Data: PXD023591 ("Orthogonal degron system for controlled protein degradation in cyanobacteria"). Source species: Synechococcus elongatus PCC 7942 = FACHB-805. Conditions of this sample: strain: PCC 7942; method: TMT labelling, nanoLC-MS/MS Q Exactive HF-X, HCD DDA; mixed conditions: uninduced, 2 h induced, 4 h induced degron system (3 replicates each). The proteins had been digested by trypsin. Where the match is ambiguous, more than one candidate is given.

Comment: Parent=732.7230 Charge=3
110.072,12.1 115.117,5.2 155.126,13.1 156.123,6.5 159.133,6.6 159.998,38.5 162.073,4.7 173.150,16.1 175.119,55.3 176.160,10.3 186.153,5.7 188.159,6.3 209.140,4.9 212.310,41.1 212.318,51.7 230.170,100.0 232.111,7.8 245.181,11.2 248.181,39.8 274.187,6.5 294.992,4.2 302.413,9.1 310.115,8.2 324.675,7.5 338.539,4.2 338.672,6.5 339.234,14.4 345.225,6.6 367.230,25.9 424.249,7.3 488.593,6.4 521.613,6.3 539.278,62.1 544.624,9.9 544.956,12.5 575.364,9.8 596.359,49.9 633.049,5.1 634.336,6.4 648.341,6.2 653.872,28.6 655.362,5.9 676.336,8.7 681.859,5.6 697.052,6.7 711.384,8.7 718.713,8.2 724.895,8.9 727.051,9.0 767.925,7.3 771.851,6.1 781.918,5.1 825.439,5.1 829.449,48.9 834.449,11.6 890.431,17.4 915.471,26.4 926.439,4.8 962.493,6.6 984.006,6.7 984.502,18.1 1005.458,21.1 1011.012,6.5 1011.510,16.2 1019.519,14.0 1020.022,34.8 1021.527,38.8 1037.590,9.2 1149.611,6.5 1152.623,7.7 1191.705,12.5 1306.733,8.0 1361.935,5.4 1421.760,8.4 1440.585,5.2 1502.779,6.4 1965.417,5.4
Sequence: (+229.16)-HGDHVDDK(+229.16)TVSLC(+57.02)VR, probability 0.99
Modifications: a TMT 6/10/11-plex tag on the N-terminus, a TMT 6/10/11-plex tag on K8 and carbamidomethylation on C13 | Elemental formula: C87[13C]8H156N26[15N]2O29S | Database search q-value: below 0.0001 | Protein match: Ferredoxin--NADP reductase (Synpcc7942_0978, Q31PL1) | Location: 187-201 | Organism: Synechococcus elongatus | Neutral mass: 2195.147 Da | Order taken from the database: T9-V10, L12-C13
Peak annotations: y1 (175.12); y2 (274.19); y5 (634.34); y7 (834.45); y8 (1191.71); y8++ (596.36); y9 (1306.73); y9++ (653.87); y10 (1421.76); y10++ (711.38); y12++ (829.45); y14++ (915.47); b1 (367.23); b2 (424.25); b3 (539.28); b4 (676.34); b4++ (338.67); b6 (890.43); b7 (1005.46); b8++ (681.86); b10++ (781.92); b11++ (825.44); a1 (339.23); a4 (648.34); p-NH3+++ (727.05); GDH internal (310.12); imm H (110.07); cleaved tag (230.17)